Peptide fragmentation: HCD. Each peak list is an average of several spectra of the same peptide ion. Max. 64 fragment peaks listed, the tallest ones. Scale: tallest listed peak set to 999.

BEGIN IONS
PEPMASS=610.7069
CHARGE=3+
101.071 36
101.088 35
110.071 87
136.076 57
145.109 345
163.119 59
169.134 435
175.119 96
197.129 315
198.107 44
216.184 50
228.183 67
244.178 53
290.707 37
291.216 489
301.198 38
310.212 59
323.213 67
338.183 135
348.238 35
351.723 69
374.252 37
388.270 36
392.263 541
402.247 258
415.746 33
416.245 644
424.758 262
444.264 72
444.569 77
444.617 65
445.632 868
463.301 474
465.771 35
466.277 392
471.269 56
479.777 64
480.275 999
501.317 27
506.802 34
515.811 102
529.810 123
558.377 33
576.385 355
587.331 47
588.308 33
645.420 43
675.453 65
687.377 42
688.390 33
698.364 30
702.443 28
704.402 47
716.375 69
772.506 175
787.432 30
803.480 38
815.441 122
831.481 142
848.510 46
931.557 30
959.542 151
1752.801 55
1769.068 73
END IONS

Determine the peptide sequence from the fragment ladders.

Precursor m/z 610.7069, charge 3+, neutral mass 1829.099 Da.

y series from the C-terminal end, starting value H2O + H+ (19.018):
y1 291.216: +272.198 = K(+144.10)
y2 392.263: +101.047 = T
y3 463.301: +71.038 = A
y4 576.385: +113.084 = L/I
y5 675.453: +99.068 = V
y6 772.506: +97.053 = P
The gap from the last y ion to the whole peptide (MH+) is 1057.60, which corresponds to a gap, left open

b series, N-terminal residue first, counted from a proton (1.007):
b1 244.178: +243.171 = V with the terminal +144.10
b3 645.420: +401.242 = a gap that may be E + K(+144.10) (this step gives no order)
b4 702.443: +57.023 = G
b5 831.481: +129.038 = E
b6 959.542: +128.061 = Q

From b 959.542, y 772.506 and the neutral mass: 99.07 = V

Partial sequence: [+144.1021]-V(401.242 Da)GEQVPVLATK[+144.1021]. Mass does not tell L from I, so L stands for either.

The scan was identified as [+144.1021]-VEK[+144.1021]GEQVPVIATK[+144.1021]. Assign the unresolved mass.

EK[+144.1021] weighs 401.240, for the gap of 401.242.
The whole peptide comes to 1829.099 Da, against 1829.099 measured.

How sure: 99%
Fragment ions: 291.22 y1, 392.26 y2, 463.30 y3, 576.39 y4, 675.45 y5, 772.51 y6, 244.18 b1, 645.42 b3, 323.21 b3(2+), 702.44 b4, 351.72 b4(2+), 831.48 b5, 416.25 b5(2+), 959.54 b6, 480.28 b6(2+), 529.81 b7(2+), 374.25 y2-18, 558.38 y4-18, 471.27 b6-18(2+), 216.18 a1, 803.48 a5, 931.56 a6, 169.13 internal VP-28, 197.13 internal VP, 310.21 internal PVI, 402.25 internal EK[+144.1021], 587.33 internal K[+144.1021]GEQ, 588.31 internal EK[+144.1021]GE, 101.07 Q immonium, 145.11 tag ion